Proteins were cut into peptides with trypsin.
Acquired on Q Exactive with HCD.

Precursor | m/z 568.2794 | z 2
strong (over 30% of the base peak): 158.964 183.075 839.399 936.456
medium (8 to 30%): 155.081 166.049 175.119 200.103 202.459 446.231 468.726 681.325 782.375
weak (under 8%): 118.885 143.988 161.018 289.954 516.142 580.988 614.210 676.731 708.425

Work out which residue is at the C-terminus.
The residue is arginine (R).

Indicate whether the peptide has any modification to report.
No.

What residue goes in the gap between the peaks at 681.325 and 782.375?
Difference 101.050, in line with threonine (T) (residue mass 101.048).

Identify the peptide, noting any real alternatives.
AQPGTTNYQR
Assignment confidence: 99%

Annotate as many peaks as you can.
155.081: int PG
175.119: y1
183.075: b2-NH3
200.103: b2
468.726: y8^2
681.325: y5
782.375: y6
839.399: y7
936.456: y8

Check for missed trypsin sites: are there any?
Count: 0.

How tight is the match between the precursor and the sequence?
We calculate m/z 568.2782, so the error is +2.2 ppm.

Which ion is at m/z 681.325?
The signal at m/z 681.325 is annotated y5: the last 5 residues (TNYQR), charge 1+.

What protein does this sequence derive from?
Mucin-16 (MUC16, Q8WXI7), residues 14339 to 14348.